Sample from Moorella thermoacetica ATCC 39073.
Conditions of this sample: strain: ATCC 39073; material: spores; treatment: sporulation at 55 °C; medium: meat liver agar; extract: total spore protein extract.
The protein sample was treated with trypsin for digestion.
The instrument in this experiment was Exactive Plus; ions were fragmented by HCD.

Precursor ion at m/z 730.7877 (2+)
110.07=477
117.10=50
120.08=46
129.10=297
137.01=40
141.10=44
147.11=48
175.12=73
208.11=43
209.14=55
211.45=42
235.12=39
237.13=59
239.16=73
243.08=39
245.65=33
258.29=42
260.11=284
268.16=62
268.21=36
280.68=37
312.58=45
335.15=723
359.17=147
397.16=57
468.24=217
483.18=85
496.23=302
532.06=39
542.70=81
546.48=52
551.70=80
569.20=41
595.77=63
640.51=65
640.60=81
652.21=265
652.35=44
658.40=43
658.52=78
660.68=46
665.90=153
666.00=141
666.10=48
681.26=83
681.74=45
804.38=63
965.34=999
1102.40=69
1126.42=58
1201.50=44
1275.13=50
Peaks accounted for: 175.12 y1 +R, 335.15 y2 +C[Carbamidomethyl], 965.34 y7, 483.18 y7++, 1102.40 y8 +H, 551.70 y8++, 681.26 y10++ +C[Carbamidomethyl]V, 260.11 b2 +VC[Carbamidomethyl], 359.17 b3 +V, 496.23 b4 +H, 1126.42 b9, 542.70 y8-H2O++, 468.24 a4, 209.14 internal-VH-CO, 235.12 internal-HP, 237.13 internal-VH, 397.16 internal-C[Carbamidomethyl]VH, 110.07 imm. H
Candidate sequences:
1. VC[Carbamidomethyl]VHPC[Carbamidomethyl]EEN[Deamidated]C[Carbamidomethyl]R (prob. 0.99)
Chemical formula: C56H89N19O21S3
Matched intensity: 62%
Bonds covered: 6 of 10
Residues whose order the peaks leave open: P5-N9